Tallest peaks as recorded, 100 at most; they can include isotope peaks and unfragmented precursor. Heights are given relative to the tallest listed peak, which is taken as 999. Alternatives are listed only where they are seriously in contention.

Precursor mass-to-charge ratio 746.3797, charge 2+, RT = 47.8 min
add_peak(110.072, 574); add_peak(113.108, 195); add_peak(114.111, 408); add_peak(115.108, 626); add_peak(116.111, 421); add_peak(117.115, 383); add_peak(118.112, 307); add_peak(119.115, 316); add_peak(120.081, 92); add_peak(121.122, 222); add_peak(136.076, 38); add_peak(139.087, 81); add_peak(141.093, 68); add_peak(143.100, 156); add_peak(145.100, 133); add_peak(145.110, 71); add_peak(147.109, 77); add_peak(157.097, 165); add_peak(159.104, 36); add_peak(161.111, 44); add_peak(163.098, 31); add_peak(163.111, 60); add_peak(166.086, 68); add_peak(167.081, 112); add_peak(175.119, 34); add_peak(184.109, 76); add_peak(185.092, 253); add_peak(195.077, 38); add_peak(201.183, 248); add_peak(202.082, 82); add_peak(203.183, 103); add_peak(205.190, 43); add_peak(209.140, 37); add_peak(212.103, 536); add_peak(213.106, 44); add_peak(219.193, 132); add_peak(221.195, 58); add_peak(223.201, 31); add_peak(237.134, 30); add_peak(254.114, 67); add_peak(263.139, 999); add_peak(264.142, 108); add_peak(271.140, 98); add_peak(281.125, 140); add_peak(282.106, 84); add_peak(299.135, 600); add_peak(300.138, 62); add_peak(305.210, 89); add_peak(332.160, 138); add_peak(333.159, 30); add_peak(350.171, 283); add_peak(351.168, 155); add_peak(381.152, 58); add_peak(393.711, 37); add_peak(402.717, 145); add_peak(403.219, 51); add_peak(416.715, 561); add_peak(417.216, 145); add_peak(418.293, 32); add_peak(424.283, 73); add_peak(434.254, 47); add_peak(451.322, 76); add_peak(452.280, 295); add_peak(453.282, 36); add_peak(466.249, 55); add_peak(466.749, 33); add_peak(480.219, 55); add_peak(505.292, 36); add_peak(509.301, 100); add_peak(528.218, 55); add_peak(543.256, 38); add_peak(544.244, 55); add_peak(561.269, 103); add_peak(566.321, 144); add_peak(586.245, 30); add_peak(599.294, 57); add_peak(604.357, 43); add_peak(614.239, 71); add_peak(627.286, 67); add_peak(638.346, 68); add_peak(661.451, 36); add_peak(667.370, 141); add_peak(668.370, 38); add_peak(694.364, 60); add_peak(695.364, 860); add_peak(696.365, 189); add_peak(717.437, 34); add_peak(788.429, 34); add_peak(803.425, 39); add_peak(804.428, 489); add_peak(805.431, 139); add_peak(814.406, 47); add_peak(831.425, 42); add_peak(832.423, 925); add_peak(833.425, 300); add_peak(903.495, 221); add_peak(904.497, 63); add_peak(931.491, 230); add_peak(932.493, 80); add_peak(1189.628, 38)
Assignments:
mz,ion
110.072,immonium H
113.108,tag reporter
114.111,tag reporter
115.108,tag reporter
116.111,tag reporter
117.115,tag reporter
118.112,tag reporter
119.115,tag reporter
121.122,tag reporter
157.097,internal-SP-CO
166.086,y1
167.081,internal-SP-H2O
184.109,internal-PN-CO
185.092,internal-SP
202.082,internal-NS
209.140,internal-HV-CO
212.103,internal-PN
213.106,internal-PN isotope
237.134,internal-HV
263.139,y2
264.142,y2 isotope
281.125,internal-PNS-H2O
299.135,internal-PNS
300.138,internal-PNS isotope
305.210,whole tag
332.160,y3-H2O
350.171,y3
381.152,internal-GGEH
416.715,b5++
417.216,b5++ isotope
424.283,a1
452.280,b1
453.282,b1 isotope
466.249,b6++
466.749,b6++ isotope
509.301,b2
543.256,y5-H2O
544.244,y5-NH3
561.269,y5
566.321,b3
667.370,a4
668.370,a4 isotope
695.364,b4
696.365,b4 isotope
804.428,a5
805.431,a5 isotope
814.406,b5-H2O
832.423,b5
833.425,b5 isotope
903.495,a6
904.497,a6 isotope
931.491,b6
932.493,b6 isotope
Best hit: [+304.2054]-FGGEHVPNSPF
Conf.: very high, 99%
Could also be: none in contention
Calculated mass: 1490.7461 Da
Error: -0.8 ppm
Source protein: Filamin-A (FLNA, P21333)
Position in protein: 1726-1736
Organism: Homo sapiens
Residues the ladder does not order: P7-N8

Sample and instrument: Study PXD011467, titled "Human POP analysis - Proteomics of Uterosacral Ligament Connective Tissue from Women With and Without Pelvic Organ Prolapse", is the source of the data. The sample analysed here came from Homo sapiens. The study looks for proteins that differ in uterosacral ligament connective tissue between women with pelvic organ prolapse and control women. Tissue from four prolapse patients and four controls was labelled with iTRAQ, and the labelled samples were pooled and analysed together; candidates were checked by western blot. Conditions of this sample: material: uterosacral ligament connective tissue. Digestion: trypsin. The mass spectrometer was Q Exactive.